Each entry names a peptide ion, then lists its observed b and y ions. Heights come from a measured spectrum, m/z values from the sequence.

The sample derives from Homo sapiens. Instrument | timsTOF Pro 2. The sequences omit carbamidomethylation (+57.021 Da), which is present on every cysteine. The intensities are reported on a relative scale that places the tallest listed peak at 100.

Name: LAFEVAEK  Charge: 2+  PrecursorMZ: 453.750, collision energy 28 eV
347.19 / 62 y(3)
446.26 / 36 y(4)
575.30 / 38 y(5)
722.37 / 100 y(6)
793.41 / 52 y(7)

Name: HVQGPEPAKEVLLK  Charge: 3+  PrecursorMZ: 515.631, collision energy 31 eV
260.14 / 60 b(5)^2+
301.20 / 4 y(5)^2+
365.19 / 31 b(3)
408.70 / 53 b(8)^2+
422.21 / 65 b(4)
449.29 / 34 y(8)^2+
472.35 / 12 y(4)
519.27 / 23 b(5)
537.27 / 48 b(10)^2+
562.34 / 7 y(10)^2+
586.81 / 39 b(11)^2+
590.85 / 46 y(11)^2+
601.39 / 28 y(5)
648.31 / 100 b(6)
654.88 / 38 y(12)^2+
699.89 / 24 b(13)^2+
729.49 / 21 y(6)
745.36 / 33 b(7)
800.52 / 33 y(7)
816.40 / 37 b(8)
897.58 / 25 y(8)
1172.61 / 12 b(11)

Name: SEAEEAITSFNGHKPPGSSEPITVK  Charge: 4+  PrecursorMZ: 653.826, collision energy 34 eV
217.08 / 99 b(2)
246.18 / 60 y(2)
417.16 / 47 b(4)
460.31 / 51 y(4)
546.20 / 96 b(5)
556.30 / 100 y(11)^2+
557.37 / 89 y(5)
617.24 / 51 b(6)
620.35 / 41 y(12)^2+
717.39 / 100 y(14)^2+
730.33 / 81 b(7)
751.35 / 48 b(14)^2+
773.44 / 80 y(7)
848.40 / 94 b(16)^2+
860.47 / 53 y(8)
917.49 / 7 y(9)
1014.55 / 77 y(10)
1111.60 / 80 y(11)
1239.69 / 52 y(12)

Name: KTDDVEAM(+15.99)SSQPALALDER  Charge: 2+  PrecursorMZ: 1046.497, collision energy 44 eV
345.18 / 86 b(3)
419.19 / 78 y(3)
559.27 / 100 b(5)
603.31 / 73 y(5)
688.31 / 29 b(6)
759.35 / 30 b(7)
884.48 / 13 y(8)

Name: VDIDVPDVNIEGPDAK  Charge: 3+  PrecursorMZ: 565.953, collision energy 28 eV
328.19 / 64 b(3)
422.21 / 60 y(8)^2+
443.21 / 52 b(4)
471.75 / 66 y(9)^2+
487.25 / 76 y(5)
542.28 / 48 b(5)
577.79 / 100 y(11)^2+
616.29 / 74 y(6)
639.33 / 24 b(6)
729.38 / 57 y(7)
754.36 / 37 b(7)
843.42 / 76 y(8)
942.49 / 40 y(9)
967.47 / 68 b(9)
1057.52 / 27 y(10)
1080.56 / 24 b(10)
1154.57 / 18 y(11)

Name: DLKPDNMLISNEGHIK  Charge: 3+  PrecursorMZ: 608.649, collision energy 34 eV
260.20 / 21 y(2)
342.17 / 30 b(6)^2+
392.70 / 31 y(7)^2+
397.26 / 23 y(3)
449.24 / 28 y(8)^2+
454.27 / 17 b(4)
454.28 / 23 y(4)
464.23 / 17 b(8)^2+
564.29 / 3 b(10)^2+
569.29 / 12 b(5)
583.32 / 13 y(5)
628.33 / 14 y(11)^2+
683.34 / 34 b(6)
697.36 / 34 y(6)
734.37 / 17 y(13)^2+
782.87 / 18 b(14)^2+
784.39 / 100 y(7)
798.41 / 20 y(14)^2+
814.38 / 37 b(7)
897.48 / 27 y(8)
927.46 / 19 b(8)
1010.56 / 18 y(9)
1040.54 / 12 b(9)

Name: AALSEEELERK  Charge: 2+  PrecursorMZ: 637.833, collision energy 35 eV
256.17 / 66 b(3)
432.26 / 49 y(3)
472.24 / 45 b(5)
545.34 / 100 y(4)
601.28 / 68 b(6)
674.38 / 65 y(5)
803.43 / 48 y(6)
843.41 / 54 b(8)
932.47 / 37 y(7)
1019.50 / 35 y(8)
1132.58 / 11 y(9)

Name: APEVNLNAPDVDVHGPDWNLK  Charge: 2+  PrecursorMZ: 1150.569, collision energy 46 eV
738.38 / 68 b(7)
809.42 / 100 b(8)
829.42 / 42 y(7)
1065.55 / 71 y(9)
1279.64 / 77 y(11)
1491.72 / 46 y(13)

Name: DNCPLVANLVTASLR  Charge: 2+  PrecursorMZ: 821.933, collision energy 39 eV
390.11 / 58 b(3)
446.27 / 83 y(4)
487.16 / 100 b(4)
547.32 / 63 y(5)
600.24 / 71 b(5)
646.39 / 58 y(6)
699.31 / 60 b(6)
759.47 / 38 y(7)
770.35 / 40 b(7)
873.52 / 76 y(8)
944.55 / 58 y(9)
997.48 / 31 b(9)
1043.62 / 48 y(10)
1156.70 / 38 y(11)
1253.76 / 62 y(12)